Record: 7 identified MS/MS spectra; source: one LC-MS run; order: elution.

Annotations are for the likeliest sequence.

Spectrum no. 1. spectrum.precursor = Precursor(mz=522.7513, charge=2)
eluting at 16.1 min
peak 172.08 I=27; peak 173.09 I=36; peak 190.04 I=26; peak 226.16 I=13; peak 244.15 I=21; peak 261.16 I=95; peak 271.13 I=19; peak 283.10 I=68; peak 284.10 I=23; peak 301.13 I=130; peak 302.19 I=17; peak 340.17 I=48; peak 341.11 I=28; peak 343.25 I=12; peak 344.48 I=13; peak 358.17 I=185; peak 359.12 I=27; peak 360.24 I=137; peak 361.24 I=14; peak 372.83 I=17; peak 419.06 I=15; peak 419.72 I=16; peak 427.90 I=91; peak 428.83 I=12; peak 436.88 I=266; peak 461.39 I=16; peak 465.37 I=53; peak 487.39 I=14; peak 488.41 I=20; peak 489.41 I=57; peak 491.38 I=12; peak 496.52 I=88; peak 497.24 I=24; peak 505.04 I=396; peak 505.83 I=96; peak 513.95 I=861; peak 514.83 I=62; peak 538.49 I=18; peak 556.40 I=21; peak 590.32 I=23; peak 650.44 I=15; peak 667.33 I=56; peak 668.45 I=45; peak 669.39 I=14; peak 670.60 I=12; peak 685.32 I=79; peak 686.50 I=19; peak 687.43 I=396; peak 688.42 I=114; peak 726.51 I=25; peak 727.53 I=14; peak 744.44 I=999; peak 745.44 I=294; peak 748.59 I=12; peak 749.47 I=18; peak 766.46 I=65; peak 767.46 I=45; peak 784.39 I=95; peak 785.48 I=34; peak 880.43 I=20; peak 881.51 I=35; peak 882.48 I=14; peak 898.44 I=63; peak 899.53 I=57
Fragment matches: 261.16 -> y2+ | 360.24 -> y3+ | 489.41 -> y4+ | 590.32 -> y5+ | 687.43 -> y6+ | 744.44 -> y7+ | 436.88 -> y8++ | 465.37 -> y9++ | 173.09 -> b2+ | 301.13 -> b3+ | 358.17 -> b4+ | 556.40 -> b6+ | 685.32 -> b7+ | 784.39 -> b8+ | 898.44 -> b9+ | 244.15 -> y2-NH3+ | 726.51 -> y7-H2O+ | 427.90 -> y8-H2O++ | 283.10 -> b3-H2O+ | 340.17 -> b4-H2O+ | 667.33 -> b7-H2O+ | 766.46 -> b8-H2O+ | 880.43 -> b9-H2O+ | 881.51 -> b9-NH3+ | 513.95 -> precursor-H2O++ | 359.12 -> b4+ isotope | 361.24 -> y3+ isotope | 686.50 -> b7+ isotope | 688.42 -> y6+ isotope | 727.53 -> y7-H2O+ isotope | 745.44 -> y7+ isotope | 785.48 -> b8+ isotope | 882.48 -> b9-NH3+ isotope
Peptide: N[+0.9840]GQGPTEVNK
Confidence: 0.98
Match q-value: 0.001
Precursor neutral mass: 1043.488 Da

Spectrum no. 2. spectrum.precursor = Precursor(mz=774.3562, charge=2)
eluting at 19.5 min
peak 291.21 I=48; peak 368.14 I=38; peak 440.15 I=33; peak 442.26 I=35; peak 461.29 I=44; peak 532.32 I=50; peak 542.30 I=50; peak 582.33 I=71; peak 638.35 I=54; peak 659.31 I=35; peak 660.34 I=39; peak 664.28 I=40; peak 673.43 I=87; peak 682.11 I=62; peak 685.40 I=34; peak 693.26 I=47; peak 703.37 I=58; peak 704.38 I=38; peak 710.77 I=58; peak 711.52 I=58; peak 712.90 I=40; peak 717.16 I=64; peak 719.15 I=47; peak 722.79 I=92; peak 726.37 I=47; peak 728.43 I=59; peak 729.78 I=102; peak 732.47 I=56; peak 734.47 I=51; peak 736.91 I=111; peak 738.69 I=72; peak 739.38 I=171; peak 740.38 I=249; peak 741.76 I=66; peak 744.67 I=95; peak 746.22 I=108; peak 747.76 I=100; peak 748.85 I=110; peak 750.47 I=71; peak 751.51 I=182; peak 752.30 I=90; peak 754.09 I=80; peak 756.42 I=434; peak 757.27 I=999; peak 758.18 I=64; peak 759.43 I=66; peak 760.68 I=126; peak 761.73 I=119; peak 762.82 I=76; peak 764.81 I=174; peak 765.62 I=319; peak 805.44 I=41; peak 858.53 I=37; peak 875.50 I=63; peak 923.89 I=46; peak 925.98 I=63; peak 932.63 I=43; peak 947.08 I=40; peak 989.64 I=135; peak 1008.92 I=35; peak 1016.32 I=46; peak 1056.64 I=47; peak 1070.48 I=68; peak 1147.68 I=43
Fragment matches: 291.21 -> y3+ | 461.29 -> y5+ | 532.32 -> y6+ | 703.37 -> y8+ | 760.68 -> y9+ | 875.50 -> y10+ | 932.63 -> y11+ | 989.64 -> y12+ | 1147.68 -> y14+ | 673.43 -> b9+ | 685.40 -> y8-H2O+ | 858.53 -> y10-NH3+ | 542.30 -> b7-NH3+ | 1070.48 -> b14-NH3+ | 765.62 -> precursor-H2O++
Peptide: QGGTGGTGGN[+0.9840]GGNAGLGSK
Confidence: 0.90
Other contenders: QGGTGGTGGNGGN[+0.9840]AGLGSK, probability 0.05
Too few site-determining ions to place the modification firmly.
Precursor neutral mass: 1546.698 Da

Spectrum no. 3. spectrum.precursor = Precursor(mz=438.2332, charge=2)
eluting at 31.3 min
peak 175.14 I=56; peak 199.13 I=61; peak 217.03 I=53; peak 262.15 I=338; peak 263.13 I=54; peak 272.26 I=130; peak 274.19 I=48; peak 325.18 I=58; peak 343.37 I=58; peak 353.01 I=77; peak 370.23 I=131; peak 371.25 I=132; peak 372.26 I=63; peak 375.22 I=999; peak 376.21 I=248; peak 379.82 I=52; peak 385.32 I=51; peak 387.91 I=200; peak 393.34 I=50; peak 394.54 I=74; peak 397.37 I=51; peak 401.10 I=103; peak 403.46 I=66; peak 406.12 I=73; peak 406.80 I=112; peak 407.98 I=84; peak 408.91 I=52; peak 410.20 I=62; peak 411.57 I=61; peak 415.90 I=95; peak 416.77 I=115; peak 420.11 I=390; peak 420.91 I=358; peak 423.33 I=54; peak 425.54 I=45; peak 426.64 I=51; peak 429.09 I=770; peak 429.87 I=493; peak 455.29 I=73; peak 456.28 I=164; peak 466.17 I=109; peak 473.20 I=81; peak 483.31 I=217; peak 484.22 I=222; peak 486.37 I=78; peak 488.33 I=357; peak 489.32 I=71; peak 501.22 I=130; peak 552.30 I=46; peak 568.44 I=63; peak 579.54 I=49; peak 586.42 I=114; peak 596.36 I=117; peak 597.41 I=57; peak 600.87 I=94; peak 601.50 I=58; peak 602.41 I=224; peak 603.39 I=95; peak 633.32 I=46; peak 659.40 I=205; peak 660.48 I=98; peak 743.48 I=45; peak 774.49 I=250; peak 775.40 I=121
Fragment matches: 175.14 -> y1+ | 262.15 -> y2+ | 375.22 -> y3+ | 488.33 -> y4+ | 602.41 -> y5+ | 659.40 -> y6+ | 774.49 -> y7+ | 387.91 -> y7++ | 217.03 -> b2+ | 274.19 -> b3+ | 501.22 -> b5+ | 199.13 -> b2-H2O+ | 370.23 -> b4-H2O+ | 483.31 -> b5-H2O+ | 484.22 -> b5-NH3+ | 596.36 -> b6-H2O+ | 473.20 -> a5+ | 429.09 -> precursor-H2O++ | 376.21 -> y3+ isotope | 489.32 -> y4+ isotope | 603.39 -> y5+ isotope | 660.48 -> y6+ isotope | 775.40 -> y7+ isotope
Peptide: TN[+0.9840]GNILSR
Confidence: 0.99
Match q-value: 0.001
Precursor neutral mass: 874.452 Da

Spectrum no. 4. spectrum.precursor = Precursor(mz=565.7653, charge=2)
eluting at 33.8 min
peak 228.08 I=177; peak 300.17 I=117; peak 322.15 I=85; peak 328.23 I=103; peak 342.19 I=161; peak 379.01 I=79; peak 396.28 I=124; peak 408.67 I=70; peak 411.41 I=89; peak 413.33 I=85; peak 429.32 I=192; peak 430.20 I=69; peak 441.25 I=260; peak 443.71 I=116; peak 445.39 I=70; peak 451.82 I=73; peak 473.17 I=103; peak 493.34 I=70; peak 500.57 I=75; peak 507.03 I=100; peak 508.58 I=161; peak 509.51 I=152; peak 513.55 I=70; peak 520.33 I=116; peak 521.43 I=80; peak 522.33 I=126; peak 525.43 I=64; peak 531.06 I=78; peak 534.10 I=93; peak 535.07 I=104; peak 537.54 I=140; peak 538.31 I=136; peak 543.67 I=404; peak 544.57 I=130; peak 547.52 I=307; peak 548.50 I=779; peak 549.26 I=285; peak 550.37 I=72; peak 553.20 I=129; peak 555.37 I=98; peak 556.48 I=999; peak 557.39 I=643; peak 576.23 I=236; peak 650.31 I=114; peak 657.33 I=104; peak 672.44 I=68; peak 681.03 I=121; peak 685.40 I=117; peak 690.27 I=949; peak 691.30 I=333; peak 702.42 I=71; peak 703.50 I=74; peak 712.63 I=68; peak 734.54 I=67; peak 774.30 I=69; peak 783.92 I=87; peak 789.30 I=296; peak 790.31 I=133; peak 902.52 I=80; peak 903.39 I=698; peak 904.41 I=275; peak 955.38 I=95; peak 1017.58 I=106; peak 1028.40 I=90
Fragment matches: 300.17 -> y3+ | 576.23 -> y5+ | 690.27 -> y6+ | 789.30 -> y7+ | 903.39 -> y8+ | 1017.58 -> y9+ | 228.08 -> b2+ | 342.19 -> b3+ | 441.25 -> b4+ | 555.37 -> b5+ | 702.42 -> b6+ | 685.40 -> b6-NH3+ | 413.33 -> a4+ | 556.48 -> precursor-H2O++ | 691.30 -> y6+ isotope | 790.31 -> y7+ isotope | 904.41 -> y8+ isotope
Peptide: INNVNFEGSH
Confidence: 0.99
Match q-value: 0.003
Precursor neutral mass: 1129.516 Da

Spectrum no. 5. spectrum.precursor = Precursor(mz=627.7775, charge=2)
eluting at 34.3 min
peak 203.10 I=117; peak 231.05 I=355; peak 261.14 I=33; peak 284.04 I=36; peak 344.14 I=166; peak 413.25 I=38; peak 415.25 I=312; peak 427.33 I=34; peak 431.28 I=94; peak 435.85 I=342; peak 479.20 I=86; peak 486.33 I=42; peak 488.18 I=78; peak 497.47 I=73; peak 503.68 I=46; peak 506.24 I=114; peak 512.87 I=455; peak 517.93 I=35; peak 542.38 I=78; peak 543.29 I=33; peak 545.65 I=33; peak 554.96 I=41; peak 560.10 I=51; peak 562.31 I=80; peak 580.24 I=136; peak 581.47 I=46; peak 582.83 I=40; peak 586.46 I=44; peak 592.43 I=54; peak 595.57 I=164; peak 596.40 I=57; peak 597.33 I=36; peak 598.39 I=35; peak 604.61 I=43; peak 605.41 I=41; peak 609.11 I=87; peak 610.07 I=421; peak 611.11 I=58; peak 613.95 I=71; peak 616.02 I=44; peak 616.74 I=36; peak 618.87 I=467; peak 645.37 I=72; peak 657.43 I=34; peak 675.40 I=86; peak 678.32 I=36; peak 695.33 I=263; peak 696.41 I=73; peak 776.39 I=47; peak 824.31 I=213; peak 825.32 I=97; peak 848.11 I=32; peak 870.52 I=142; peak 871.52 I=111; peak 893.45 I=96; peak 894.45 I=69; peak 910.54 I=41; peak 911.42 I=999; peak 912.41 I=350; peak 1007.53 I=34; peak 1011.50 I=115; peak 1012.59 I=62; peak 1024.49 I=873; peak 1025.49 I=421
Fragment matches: 261.14 -> y2+ | 479.20 -> y3+ | 580.24 -> y4+ | 695.33 -> y5+ | 824.31 -> y6+ | 911.42 -> y7+ | 1024.49 -> y8+ | 512.87 -> y8++ | 231.05 -> b2+ | 344.14 -> b3+ | 431.28 -> b4+ | 675.40 -> b6+ | 776.39 -> b7+ | 562.31 -> y4-H2O+ | 678.32 -> y5-NH3+ | 893.45 -> y7-H2O+ | 1007.53 -> y8-NH3+ | 413.25 -> b4-H2O+ | 542.38 -> b5-H2O+ | 657.43 -> b6-H2O+ | 203.10 -> a2+ | 618.87 -> precursor-H2O++ | 543.29 -> b5-H2O+ isotope | 696.41 -> y5+ isotope | 825.32 -> y6+ isotope | 912.41 -> y7+ isotope | 1025.49 -> y8+ isotope
Peptide: TEISEDTW[+31.9898]NK
Confidence: 0.90
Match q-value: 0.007
Precursor neutral mass: 1253.540 Da

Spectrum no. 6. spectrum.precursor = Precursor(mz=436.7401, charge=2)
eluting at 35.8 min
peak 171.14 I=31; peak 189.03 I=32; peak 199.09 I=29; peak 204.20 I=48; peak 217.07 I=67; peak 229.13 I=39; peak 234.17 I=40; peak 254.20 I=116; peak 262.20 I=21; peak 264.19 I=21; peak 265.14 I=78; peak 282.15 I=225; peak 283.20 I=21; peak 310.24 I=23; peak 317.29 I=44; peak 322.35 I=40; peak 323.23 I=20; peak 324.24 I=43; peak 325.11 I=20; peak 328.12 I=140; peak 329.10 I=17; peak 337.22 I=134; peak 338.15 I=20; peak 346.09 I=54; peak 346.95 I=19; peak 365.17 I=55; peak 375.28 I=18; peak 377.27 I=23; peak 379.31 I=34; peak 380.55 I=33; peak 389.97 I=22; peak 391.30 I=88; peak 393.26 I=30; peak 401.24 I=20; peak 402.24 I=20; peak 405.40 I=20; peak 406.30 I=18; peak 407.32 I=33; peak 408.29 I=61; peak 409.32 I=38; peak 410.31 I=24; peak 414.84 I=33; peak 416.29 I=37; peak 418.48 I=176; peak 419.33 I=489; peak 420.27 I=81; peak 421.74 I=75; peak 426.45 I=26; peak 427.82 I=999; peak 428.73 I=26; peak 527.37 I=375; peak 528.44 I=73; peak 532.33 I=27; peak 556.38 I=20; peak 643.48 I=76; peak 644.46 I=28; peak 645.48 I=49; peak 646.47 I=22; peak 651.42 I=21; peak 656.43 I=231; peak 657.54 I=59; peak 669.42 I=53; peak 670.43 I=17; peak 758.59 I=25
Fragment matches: 204.20 -> y2+ | 317.29 -> y3+ | 527.37 -> y5+ | 656.43 -> y6+ | 217.07 -> b2+ | 346.09 -> b3+ | 556.38 -> b5+ | 669.42 -> b6+ | 199.09 -> b2-H2O+ | 328.12 -> b3-H2O+ | 651.42 -> b6-H2O+ | 189.03 -> a2+ | 427.82 -> precursor-H2O++ | 528.44 -> y5+ isotope | 657.54 -> y6+ isotope | 670.43 -> b6+ isotope
Peptide: N[+0.9840]TEPLIGK
Confidence: 0.98
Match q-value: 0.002
Precursor neutral mass: 871.466 Da

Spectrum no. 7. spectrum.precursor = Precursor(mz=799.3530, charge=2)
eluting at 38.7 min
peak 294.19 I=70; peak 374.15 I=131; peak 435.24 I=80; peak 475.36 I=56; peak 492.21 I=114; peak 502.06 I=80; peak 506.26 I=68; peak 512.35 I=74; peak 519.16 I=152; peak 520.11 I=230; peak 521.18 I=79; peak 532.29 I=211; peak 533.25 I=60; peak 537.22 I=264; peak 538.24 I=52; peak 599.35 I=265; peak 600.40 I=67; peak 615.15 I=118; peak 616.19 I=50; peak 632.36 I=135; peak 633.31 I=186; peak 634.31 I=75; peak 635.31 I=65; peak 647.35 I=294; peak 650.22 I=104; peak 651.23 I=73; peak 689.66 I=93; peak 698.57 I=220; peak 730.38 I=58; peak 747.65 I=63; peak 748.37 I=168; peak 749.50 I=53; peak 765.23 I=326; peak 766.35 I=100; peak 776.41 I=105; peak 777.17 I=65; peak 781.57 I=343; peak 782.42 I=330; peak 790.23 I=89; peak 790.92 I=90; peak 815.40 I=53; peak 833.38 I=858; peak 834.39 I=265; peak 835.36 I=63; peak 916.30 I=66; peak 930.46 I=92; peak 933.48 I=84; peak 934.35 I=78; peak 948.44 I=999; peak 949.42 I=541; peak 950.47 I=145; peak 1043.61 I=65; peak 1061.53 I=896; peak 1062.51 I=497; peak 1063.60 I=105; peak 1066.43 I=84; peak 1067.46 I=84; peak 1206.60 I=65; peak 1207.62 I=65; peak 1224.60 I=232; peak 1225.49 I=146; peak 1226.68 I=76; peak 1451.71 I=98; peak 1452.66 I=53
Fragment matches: 475.36 -> y4+ | 532.29 -> y5+ | 647.35 -> y6+ | 776.41 -> y7+ | 833.38 -> y8+ | 948.44 -> y9+ | 1061.53 -> y10+ | 1224.60 -> y11+ | 698.57 -> y13++ | 374.15 -> b4+ | 537.22 -> b5+ | 650.22 -> b6+ | 765.23 -> b7+ | 1066.43 -> b10+ | 1451.71 -> b14+ | 815.40 -> y8-H2O+ | 930.46 -> y9-H2O+ | 1043.61 -> y10-H2O+ | 519.16 -> b5-H2O+ | 520.11 -> b5-NH3+ | 632.36 -> b6-H2O+ | 633.31 -> b6-NH3+ | 748.37 -> b7-NH3+ | 790.23 -> precursor-H2O++ | 521.18 -> b5-NH3+ isotope | 533.25 -> y5+ isotope | 538.24 -> b5+ isotope | 634.31 -> b6-NH3+ isotope | 749.50 -> b7-NH3+ isotope | 766.35 -> b7+ isotope | 834.39 -> y8+ isotope | 949.42 -> y9+ isotope | 1062.51 -> y10+ isotope | 1225.49 -> y11+ isotope | 1452.66 -> b14+ isotope
Peptide: SDGNYLDGEN[+0.9840]GTQVK
Confidence: 0.99
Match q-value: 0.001
Precursor neutral mass: 1596.691 Da

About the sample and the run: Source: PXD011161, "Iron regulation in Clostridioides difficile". Sample organism: Clostridioides difficile 050-P50-2011. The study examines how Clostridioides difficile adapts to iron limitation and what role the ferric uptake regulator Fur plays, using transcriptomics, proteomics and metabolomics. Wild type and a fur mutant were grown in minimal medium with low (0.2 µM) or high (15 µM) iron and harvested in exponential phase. Cells lysed by sonication in urea/thiourea/CHAPS buffer, acetone precipitation, SDS-PAGE with lanes cut into 10 slices, in-gel trypsin digestion; nanoLC (self-packed C18, 80 min acetic acid/acetonitrile gradient) on an Orbitrap Elite. Sample details: material: cells (cytoplasmic proteome); genotype: wild type; treatment: high iron; dose: 15 µM iron; time: exponential growth phase; medium: Clostridium difficile minimal medium (CDMM). Cleaved with trypsin. Acquisition details: instrument LTQ Orbitrap Elite, fragmentation CID. Fragment masses are of low resolution, good to about 0.5 m/z.